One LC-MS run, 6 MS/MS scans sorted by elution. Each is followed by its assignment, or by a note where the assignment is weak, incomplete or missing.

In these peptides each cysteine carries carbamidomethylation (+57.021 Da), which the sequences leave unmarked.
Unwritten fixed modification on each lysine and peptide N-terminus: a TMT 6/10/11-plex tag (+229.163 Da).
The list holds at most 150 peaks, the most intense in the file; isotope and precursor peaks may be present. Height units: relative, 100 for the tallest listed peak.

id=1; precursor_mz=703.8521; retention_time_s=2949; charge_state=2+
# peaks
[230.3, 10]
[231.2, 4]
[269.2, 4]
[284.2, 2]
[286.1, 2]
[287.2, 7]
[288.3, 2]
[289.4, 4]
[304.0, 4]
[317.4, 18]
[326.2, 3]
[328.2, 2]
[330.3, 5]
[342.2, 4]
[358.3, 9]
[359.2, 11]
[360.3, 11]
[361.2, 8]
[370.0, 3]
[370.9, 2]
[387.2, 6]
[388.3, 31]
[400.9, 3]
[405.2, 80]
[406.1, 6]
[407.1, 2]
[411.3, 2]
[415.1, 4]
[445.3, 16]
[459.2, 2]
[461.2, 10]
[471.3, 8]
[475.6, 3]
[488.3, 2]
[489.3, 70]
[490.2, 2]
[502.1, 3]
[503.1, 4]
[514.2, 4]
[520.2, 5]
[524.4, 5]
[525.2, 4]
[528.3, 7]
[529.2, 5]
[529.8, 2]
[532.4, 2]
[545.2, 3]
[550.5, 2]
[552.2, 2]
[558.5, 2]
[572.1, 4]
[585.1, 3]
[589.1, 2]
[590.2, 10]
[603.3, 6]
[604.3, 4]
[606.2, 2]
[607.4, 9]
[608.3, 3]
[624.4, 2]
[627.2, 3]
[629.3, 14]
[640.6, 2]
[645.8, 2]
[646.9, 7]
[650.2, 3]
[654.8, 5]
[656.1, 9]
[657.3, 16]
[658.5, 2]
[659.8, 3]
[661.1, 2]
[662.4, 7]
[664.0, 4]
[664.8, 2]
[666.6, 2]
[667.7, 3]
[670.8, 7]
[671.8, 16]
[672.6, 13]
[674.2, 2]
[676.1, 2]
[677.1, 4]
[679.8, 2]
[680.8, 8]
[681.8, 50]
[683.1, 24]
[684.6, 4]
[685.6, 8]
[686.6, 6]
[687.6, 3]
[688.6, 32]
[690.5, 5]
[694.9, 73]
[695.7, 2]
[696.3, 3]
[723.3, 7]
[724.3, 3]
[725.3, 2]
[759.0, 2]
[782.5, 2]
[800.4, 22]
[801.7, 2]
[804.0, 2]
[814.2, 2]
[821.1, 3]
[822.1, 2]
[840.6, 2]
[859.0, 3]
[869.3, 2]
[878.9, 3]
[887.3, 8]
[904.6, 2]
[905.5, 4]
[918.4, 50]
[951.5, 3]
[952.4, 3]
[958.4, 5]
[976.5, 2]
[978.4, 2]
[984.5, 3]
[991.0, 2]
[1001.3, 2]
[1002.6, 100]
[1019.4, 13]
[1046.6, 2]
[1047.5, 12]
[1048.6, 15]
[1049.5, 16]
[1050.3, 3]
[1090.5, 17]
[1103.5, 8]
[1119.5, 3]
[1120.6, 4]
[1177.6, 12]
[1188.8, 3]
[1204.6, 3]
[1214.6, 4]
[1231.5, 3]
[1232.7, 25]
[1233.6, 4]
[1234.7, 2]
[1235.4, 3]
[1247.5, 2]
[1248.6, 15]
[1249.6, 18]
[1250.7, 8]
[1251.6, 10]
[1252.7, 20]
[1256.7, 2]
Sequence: SATPDVSDTQ(deam)R (99%)
Labelled peaks: y2-H2O (286.1), b1 (317.4), a2 (360.3), y3-H2O (387.2), b2 (388.3), y3 (405.2), y3+i (406.1), a3 (461.2), b3-H2O (471.3), b3 (489.3), b3+i (490.2), y4 (520.2), y5 (607.4), y5+i (608.3), precursor-H2O^2 (694.9), b6 (800.4), y8 (918.4), b8-H2O (984.5), b8 (1002.6), y9 (1019.4), y10 (1090.5), b9 (1103.5), b10-H2O (1214.6), b10 (1232.7), b10+i (1233.6)

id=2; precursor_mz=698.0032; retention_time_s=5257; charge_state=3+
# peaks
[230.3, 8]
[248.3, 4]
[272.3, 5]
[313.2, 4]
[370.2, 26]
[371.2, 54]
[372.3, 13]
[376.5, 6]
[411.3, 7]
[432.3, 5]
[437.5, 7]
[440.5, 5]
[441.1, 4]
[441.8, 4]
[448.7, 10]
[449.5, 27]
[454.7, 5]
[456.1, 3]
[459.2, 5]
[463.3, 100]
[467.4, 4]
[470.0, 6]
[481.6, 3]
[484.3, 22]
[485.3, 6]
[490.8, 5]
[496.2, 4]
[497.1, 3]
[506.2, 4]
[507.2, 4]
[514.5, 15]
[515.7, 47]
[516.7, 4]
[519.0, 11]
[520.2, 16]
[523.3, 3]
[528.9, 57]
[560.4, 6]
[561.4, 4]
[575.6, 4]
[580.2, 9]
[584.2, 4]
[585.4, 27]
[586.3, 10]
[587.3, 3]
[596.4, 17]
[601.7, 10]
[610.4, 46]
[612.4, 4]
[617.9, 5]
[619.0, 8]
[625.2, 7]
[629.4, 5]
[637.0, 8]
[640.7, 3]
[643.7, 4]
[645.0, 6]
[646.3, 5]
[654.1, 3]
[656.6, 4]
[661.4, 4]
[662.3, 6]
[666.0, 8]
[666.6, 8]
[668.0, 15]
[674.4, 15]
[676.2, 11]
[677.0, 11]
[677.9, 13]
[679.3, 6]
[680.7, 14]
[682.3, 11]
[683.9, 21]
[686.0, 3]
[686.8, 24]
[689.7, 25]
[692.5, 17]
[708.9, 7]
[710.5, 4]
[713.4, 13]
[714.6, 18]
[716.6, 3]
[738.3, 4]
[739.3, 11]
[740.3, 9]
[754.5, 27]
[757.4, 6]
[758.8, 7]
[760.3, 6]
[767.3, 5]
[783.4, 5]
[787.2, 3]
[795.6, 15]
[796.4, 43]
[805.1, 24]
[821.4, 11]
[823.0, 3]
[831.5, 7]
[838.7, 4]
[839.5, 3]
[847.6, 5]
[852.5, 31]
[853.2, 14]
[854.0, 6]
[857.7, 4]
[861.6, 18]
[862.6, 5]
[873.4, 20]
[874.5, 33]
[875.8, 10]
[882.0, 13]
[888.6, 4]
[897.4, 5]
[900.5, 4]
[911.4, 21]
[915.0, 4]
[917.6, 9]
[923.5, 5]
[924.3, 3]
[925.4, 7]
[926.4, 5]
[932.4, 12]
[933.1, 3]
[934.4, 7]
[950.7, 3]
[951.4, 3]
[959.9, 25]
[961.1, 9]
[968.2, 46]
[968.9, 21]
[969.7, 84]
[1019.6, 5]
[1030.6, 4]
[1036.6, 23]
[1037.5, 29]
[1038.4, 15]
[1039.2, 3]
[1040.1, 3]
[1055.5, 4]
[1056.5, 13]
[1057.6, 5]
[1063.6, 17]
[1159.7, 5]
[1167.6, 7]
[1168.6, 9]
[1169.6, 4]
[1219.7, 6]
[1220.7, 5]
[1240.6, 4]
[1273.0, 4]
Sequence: Q(deam)HENWMYCQTLPVR (85%); or QHEN(deam)WMYCQTLPVR (10%)
Localization is not certain.
Labelled peaks (top candidate): b4^2 (370.2), y3 (371.2), y3+i (372.3), b5^2 (463.3), y4 (484.3), y4+i (485.3), b2 (496.2), y8^2 (519.0), b6^2 (528.9), y5 (585.4), y5+i (586.3), b7^2 (610.4), y6 (713.4), b4 (739.3), b9^2 (754.5), b10^2 (805.1), b11-H2O^2 (852.5), b11^2 (861.6), y7 (873.4), b5 (925.4), b5+i (926.4), b13^2 (959.9), y8 (1036.6), b6 (1056.5), b6+i (1057.6), y9 (1167.6)

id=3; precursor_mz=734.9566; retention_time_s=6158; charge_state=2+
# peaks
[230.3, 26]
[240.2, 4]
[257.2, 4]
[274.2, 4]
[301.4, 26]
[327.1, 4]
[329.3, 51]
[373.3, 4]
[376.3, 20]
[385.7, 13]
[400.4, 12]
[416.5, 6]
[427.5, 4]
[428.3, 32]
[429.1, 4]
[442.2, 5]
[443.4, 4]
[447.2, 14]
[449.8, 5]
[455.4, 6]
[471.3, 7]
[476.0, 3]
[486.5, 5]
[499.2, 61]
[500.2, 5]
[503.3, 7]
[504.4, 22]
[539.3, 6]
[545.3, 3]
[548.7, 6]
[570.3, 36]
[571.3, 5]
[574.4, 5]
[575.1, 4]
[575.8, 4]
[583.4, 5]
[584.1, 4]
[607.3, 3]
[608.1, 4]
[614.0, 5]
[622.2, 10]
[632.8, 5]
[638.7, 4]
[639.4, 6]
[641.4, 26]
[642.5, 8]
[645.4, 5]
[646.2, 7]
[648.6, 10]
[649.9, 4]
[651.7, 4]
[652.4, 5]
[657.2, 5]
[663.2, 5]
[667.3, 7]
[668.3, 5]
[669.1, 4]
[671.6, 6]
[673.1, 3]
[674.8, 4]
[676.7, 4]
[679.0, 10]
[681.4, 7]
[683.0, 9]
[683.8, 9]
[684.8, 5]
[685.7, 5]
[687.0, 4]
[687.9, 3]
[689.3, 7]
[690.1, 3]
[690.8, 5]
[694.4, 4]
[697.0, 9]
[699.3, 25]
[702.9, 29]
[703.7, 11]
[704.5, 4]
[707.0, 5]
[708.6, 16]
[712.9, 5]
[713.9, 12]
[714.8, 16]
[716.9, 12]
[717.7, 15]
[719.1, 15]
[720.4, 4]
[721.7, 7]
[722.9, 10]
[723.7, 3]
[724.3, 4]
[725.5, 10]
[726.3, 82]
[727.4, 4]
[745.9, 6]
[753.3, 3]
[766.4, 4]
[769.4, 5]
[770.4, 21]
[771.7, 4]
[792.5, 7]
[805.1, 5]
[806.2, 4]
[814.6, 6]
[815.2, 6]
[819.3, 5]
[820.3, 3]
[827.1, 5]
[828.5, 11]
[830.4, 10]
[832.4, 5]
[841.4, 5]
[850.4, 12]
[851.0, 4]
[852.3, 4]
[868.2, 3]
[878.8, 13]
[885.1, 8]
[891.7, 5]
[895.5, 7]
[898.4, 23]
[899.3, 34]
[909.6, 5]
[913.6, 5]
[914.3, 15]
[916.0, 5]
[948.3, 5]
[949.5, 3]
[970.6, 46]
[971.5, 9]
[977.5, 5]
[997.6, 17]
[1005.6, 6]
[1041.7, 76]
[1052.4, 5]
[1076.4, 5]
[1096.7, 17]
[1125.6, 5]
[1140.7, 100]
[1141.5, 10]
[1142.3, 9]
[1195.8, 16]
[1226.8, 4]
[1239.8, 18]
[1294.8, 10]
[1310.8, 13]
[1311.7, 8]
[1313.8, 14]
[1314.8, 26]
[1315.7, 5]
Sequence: VVAAAEQVVVVR (99%)
Labelled peaks: y2-NH3 (257.2), y2 (274.2), a1 (301.4), b1 (329.3), y3 (373.3), a2 (400.4), b2 (428.3), b2+i (429.1), a3 (471.3), b3 (499.2), b3+i (500.2), b4 (570.3), b5 (641.4), b5+i (642.5), y6 (699.3), precursor-H2O^2 (726.3), b6 (770.4), y7 (828.5), b7 (898.4), y8 (899.3), y9 (970.6), y9+i (971.5), b8 (997.6), y10 (1041.7), b9 (1096.7), y11 (1140.7), b10 (1195.8), b11 (1294.8)

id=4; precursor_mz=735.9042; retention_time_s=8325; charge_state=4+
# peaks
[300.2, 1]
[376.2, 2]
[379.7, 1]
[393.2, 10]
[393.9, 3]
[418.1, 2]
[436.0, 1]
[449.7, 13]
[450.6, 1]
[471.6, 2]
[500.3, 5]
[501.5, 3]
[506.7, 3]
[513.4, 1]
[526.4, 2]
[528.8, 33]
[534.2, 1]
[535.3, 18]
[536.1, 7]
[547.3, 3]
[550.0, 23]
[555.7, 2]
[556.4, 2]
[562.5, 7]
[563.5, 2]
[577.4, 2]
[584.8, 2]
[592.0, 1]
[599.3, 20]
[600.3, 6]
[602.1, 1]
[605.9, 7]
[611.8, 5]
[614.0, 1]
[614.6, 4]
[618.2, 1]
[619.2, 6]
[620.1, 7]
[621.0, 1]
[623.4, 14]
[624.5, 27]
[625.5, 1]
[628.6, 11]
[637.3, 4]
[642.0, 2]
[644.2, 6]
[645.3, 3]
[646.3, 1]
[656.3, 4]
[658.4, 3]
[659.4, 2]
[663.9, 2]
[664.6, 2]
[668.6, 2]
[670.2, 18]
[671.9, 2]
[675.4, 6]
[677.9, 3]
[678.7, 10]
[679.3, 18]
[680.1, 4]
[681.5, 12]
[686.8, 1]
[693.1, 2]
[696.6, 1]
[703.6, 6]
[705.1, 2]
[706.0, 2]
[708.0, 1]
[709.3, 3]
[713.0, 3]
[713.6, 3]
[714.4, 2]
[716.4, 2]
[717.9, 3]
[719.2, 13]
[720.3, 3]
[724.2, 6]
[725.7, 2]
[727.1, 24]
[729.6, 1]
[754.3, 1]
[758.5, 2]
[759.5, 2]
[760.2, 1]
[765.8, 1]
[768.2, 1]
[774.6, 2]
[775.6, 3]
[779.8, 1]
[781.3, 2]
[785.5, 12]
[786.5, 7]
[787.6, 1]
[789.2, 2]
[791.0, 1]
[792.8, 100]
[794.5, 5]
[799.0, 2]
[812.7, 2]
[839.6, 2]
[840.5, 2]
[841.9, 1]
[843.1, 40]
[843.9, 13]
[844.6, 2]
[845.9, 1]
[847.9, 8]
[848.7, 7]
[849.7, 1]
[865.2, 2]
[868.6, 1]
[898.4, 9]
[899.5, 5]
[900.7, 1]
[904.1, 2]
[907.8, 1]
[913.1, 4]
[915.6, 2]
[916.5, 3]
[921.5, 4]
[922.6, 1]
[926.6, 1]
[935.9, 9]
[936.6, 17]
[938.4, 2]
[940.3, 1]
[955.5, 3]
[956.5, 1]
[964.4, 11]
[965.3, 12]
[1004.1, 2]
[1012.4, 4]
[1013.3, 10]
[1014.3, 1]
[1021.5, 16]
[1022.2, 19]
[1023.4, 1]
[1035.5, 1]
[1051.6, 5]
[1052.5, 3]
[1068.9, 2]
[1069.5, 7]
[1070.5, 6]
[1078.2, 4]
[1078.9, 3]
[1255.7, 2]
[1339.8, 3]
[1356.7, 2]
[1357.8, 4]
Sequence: AAQVWLNGWTPQIFPKPEAGDR at M+1 (99%)
Labelled peaks: b6^2 (449.7), b3 (500.3), y12^3 (528.8), b8^2 (535.3), y5 (547.3), y8^2 (550.0), b4 (599.3), b4+i (600.3), y9^2 (623.4), y14^3 (624.5), b9^2 (628.6), y6 (644.2), y6+i (645.3), y16^3 (681.5), y17^3 (719.2), b5 (785.5), b5+i (786.5), y12^2 (792.8), y13^2 (843.1), b6 (898.4), b6+i (899.5), y14^2 (935.9), y15^2 (964.4), y16^2 (1021.5), b8-H2O (1051.6), y17^2 (1078.2), b9 (1255.7), b10 (1356.7)

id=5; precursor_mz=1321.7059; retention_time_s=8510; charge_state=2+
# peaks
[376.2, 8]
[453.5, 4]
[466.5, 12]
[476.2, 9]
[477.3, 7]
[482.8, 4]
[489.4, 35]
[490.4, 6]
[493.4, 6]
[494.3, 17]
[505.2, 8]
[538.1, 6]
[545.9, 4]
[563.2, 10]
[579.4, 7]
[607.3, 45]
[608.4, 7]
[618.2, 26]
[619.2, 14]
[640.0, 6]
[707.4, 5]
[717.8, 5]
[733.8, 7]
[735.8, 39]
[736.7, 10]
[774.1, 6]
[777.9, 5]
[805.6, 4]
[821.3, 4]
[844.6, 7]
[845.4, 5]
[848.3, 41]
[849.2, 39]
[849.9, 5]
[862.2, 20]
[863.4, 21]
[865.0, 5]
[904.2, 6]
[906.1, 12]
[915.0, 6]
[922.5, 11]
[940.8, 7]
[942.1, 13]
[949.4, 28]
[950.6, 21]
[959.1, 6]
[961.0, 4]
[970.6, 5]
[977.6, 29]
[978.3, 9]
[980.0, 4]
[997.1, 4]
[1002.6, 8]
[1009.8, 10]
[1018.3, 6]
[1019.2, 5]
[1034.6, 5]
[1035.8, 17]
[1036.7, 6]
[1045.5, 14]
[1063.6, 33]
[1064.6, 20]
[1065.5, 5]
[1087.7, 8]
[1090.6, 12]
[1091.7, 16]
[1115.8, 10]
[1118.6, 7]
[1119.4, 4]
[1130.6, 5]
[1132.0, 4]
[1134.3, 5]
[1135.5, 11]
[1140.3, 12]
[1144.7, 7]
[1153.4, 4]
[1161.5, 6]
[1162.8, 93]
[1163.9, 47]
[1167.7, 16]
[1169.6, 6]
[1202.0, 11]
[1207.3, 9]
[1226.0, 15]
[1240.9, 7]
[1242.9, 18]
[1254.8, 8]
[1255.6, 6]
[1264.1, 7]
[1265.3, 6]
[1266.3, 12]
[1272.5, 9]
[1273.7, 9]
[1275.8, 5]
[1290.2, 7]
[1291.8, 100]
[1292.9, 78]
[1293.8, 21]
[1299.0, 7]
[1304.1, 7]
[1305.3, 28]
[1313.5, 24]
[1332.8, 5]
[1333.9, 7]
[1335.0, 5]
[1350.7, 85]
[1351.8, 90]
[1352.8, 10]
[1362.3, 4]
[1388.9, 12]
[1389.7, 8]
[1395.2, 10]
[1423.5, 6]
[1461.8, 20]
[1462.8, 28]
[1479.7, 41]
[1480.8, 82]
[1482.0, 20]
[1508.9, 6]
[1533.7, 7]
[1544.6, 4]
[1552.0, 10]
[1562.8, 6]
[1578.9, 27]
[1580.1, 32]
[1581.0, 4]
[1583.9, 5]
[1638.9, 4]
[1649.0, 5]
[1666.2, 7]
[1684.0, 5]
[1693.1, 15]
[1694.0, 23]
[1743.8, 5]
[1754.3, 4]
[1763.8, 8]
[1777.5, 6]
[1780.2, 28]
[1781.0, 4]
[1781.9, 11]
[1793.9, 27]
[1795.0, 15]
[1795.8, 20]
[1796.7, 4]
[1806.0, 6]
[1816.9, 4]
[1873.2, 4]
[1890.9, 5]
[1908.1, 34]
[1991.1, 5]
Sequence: TYIQLTNVEPYLDEDELK at M+1 (99%)
Labelled peaks: y1 (376.2), b2-H2O (476.2), y2 (489.4), y2+i (490.4), b2 (494.3), a3 (579.4), b3 (607.3), b3+i (608.4), y3 (618.2), y3+i (619.2), a4 (707.4), b5 (848.3), y5 (862.2), b6 (949.4), b6+i (950.6), y6 (977.6), a7 (1035.8), b7-H2O (1045.5), b7 (1063.6), b7+i (1064.6), y7 (1090.6), b8-H2O (1144.7), b8 (1162.8), b8+i (1163.9), b9-H2O (1273.7), b9 (1291.8), b9+i (1292.9), y9-H2O (1332.8), y9 (1350.7), y9+i (1351.8), b10 (1388.9), y10-H2O (1461.8), y10-NH3 (1462.8), y10 (1479.7), b11-H2O (1533.7), b11 (1552.0), y11 (1578.9), y12 (1693.1), b13 (1780.2), b13+i (1781.0), y13 (1793.9), y13+i (1795.0), b14-H2O (1890.9)

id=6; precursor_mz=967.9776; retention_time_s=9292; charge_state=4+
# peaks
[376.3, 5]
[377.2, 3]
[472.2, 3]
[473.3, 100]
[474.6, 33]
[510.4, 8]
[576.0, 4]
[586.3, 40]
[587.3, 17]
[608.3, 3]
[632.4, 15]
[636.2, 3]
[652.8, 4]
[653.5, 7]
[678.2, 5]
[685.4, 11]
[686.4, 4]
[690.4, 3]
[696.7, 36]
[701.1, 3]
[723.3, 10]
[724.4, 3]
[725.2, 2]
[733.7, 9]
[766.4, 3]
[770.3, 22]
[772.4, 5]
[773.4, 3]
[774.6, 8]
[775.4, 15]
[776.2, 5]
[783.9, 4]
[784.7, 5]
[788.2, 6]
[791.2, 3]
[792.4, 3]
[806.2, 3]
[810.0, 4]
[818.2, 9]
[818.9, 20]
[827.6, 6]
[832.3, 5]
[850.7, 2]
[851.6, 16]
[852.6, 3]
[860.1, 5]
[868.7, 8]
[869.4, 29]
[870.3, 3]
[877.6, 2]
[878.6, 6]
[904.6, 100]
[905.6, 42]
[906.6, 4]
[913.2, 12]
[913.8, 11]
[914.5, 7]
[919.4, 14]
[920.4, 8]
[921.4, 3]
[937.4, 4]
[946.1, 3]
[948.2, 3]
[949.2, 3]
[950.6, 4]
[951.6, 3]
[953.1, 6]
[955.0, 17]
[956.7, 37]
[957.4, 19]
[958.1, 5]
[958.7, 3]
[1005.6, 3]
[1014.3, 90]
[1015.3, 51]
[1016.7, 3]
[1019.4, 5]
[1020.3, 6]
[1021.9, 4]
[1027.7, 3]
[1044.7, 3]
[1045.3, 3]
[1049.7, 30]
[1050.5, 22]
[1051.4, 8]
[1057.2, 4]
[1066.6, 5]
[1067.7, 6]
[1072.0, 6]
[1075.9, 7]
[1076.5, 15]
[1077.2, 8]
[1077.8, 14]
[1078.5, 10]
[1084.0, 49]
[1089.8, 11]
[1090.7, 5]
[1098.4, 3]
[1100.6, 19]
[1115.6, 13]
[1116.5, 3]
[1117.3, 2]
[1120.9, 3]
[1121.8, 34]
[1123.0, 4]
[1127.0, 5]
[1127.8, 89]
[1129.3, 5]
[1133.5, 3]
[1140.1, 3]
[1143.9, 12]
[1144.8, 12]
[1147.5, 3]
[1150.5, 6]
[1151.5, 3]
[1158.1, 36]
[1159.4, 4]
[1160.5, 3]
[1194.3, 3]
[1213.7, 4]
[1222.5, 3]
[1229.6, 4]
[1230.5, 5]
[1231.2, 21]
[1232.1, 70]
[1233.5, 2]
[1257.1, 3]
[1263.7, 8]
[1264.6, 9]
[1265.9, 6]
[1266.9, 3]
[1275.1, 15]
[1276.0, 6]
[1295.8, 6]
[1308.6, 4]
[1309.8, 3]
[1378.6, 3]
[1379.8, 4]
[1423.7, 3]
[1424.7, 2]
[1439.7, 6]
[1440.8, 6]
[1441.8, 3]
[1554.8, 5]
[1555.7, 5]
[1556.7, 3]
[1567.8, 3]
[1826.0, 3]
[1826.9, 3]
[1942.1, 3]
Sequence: FCADPQAM(ox)IDSTSTADPIYFSPSCSTSVLPK at M+1 (70%); or FCADPQAMIDSTSTADP(ox)IYFSPSCSTSVLPK at M+1 (15%)
Localization is not certain.
Labelled peaks (top candidate): y1 (376.3), y2 (473.3), y3 (586.3), y3+i (587.3), b3 (608.3), y4 (685.4), y4+i (686.4), y11^2 (696.7), b4 (723.3), b4+i (724.4), y12^2 (770.3), y5 (772.4), y5+i (773.4), y13^2 (851.6), y15^2 (956.7), y16^2 (1014.3), b7 (1019.4), y17^2 (1049.7), b18^2 (1084.0), y19^2 (1143.9)

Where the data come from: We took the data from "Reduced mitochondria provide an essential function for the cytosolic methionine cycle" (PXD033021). The sample was obtained from Paratrimastix pyriformis. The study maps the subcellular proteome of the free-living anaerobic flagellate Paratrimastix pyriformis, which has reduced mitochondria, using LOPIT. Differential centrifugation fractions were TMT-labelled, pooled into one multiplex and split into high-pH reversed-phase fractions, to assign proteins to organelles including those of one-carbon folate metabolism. Experimental condition: material: cells; tmt channels: differential centrifugation subcellular fractions (LOPIT). The digestion used trypsin. MS2 spectra: CID, acquired on Orbitrap Fusion. Fragments were measured at unit resolution, so match them within 0.5 m/z.